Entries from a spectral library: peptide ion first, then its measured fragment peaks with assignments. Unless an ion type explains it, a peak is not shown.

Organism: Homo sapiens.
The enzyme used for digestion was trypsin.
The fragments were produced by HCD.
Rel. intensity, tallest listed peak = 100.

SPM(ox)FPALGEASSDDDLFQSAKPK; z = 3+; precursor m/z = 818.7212
1694.800/14 [y16] 1508.721/16 [y14] 1437.683/31 [y13] 1350.652/27 [y12]
1263.629/25 [y11] 1148.596/24 [y10] 1033.569/16 [y9] 1017.466/14 [b10]
988.483/32 [y19^2] 946.428/18 [b9] 918.542/22 [y8] 904.441/12 [y17^2]
847.895/11 [y16^2] 805.457/45 [y7] 760.371/24 [b7] 754.863/10 [y14^2]
658.389/32 [y6] 647.285/33 [b6] 641.361/17 [y6-NH3] 539.283/11 [int PALGEA]
530.329/45 [y5] 479.195/38 [b4] 468.245/18 [int PALGE] 451.200/33 [a4]
443.298/13 [y4] 433.119/16 [int SDDD] 415.229/11 [int QSAK] 392.164/11 [int PM(ox)F]
372.260/27 [y3] 346.088/12 [int DDD] 332.127/42 [b3] 314.117/13 [b3-H2O]
295.111/10 [int M(ox)F] 287.135/12 [int QSA] 282.182/20 [int PAL] 276.135/19 [int FQ]
268.129/25 [b3-CH4SO] 267.116/24 [int M(ox)F-CO] 258.108/12 [int GEA] 245.095/23 [int PM(ox)]
244.166/100 [y2] 226.155/14 [y2-H2O] 216.098/15 [int QS] 200.139/15 [int AK]
187.071/27 [int GE] 185.092/19 [b2] 169.097/32 [int PA] 157.097/21 [a2]
147.113/19 [y1] 141.102/15 [int PA-CO] 129.102/57 [y1-H2O] 120.081/44 [Imm-F]
Assignment confidence: confident, 99%

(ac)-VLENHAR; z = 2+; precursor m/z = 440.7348
739.383/77 [y6] 626.298/100 [y5] 609.271/10 [y5-NH3] 497.256/82 [y4]
432.226/8 [prec-NH3^2] 383.217/9 [y3] 370.196/61 [y6^2] 361.683/7 [y6-NH3^2]
304.648/11 [y5-H2O^2] 255.171/7 [b2] 249.133/9 [y4^2] 246.156/9 [y2]
243.133/8 [int LE] 215.138/10 [int LE-CO] 175.119/37 [y1] 142.086/9 [b1]
114.092/53 [a1] 110.071/21 [Imm-H]
Assignment confidence: confident, 99%

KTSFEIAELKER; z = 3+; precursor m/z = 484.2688
987.550/29 [y8] 858.506/43 [y7] 777.415/5 [b7] 745.423/100 [y6]
728.396/5 [y6-NH3] 706.378/11 [b6] 689.354/5 [b6-NH3] 688.369/5 [b6-H2O]
674.385/53 [y5] 661.852/16 [y11^2] 656.370/8 [y5-H2O] 611.333/22 [y10^2]
593.295/21 [b5] 576.270/13 [b5-NH3] 575.283/7 [b5-H2O] 567.810/13 [y9^2]
545.342/62 [y4] 528.315/6 [y4-NH3] 494.281/8 [y8^2] 478.596/7 [prec-NH3^3]
465.196/10 [int TSFE] 429.757/13 [y7^2] 373.215/9 [y6^2] 364.152/18 [int SFE]
336.156/5 [int TSF] 328.691/15 [y5-H2O^2] 318.146/13 [int TSF-H2O] 304.162/33 [y2]
277.119/20 [int FE] 273.176/15 [y4^2] 249.124/5 [int FE-CO] 235.108/19 [int SF]
212.140/4 [b2-H2O] 207.114/29 [int SF-CO] 201.088/9 [int AE] 189.088/8 [int TS]
185.129/5 [int IA] 175.120/47 [y1] 173.093/5 [int AE-CO] 120.081/44 [Imm-F]
Assignment confidence: confident, 99%

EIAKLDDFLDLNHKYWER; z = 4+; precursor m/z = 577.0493
918.463/4 [y6] 914.468/18 [b8-H2O] 875.918/5 [y13^2] 818.905/5 [y12^2 M+1]
818.402/4 [y12^2] 785.408/5 [b7] 781.403/7 [y5] 767.397/38 [b7-H2O]
760.890/9 [y11^2] 726.047/2 [y17^3] 687.355/55 [y10^2] 678.844/5 [y10-NH3^2]
678.351/2 [y10-H2O^2] 664.673/5 [y15^3] 653.307/10 [y4] 652.370/7 [b6-H2O]
630.812/100 [y9^2] 622.301/10 [y9-NH3^2] 621.807/3 [y9-H2O^2] 573.298/25 [y8^2]
572.796/13 [prec-NH3^4] 572.546/8 [prec-H2O^4] 564.786/2 [y8-NH3^2] 537.342/4 [b5-H2O]
516.756/10 [y7^2] 507.595/4 [y11^3] 490.243/4 [y3] 472.242/3 [int KLDD]
459.735/6 [y6^2] 458.572/10 [y10^3] 424.257/3 [b4-H2O] 420.877/4 [y9^3]
382.535/2 [y8^3] 344.147/2 [int LDD] 243.135/2 [b2] 229.119/4 [int LD]
225.124/2 [b2-H2O] 215.140/16 [a2] 201.124/3 [int LD-CO] 200.140/6 [int AK]
175.120/5 [y1] 136.076/2 [Imm-Y] 120.081/49 [Imm-F] 110.072/2 [Imm-H]
Assignment confidence: confident, 99%

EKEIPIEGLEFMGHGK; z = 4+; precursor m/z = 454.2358
805.363/20 [y7] 676.323/31 [y6] 639.333/62 [int PIEGLE] 597.327/21 [b5]
579.319/17 [b5-H2O] 543.755/23 [y10-H2O^2] 529.253/22 [y5] 500.271/15 [b4]
488.238/12 [y9^2] 482.259/21 [b4-H2O] 398.215/24 [y4] 394.181/16 [y7-H2O^2]
240.134/12 [b2-H2O] 204.134/24 [y2] 187.108/11 [y2-NH3] 147.112/39 [y1]
130.086/20 [y1-NH3] 129.102/46 [y1-H2O] 120.081/100 [Imm-F] 110.071/31 [Imm-H]
104.053/17 [Imm-M] 102.055/66 [a1]
Assignment confidence: confident, 99%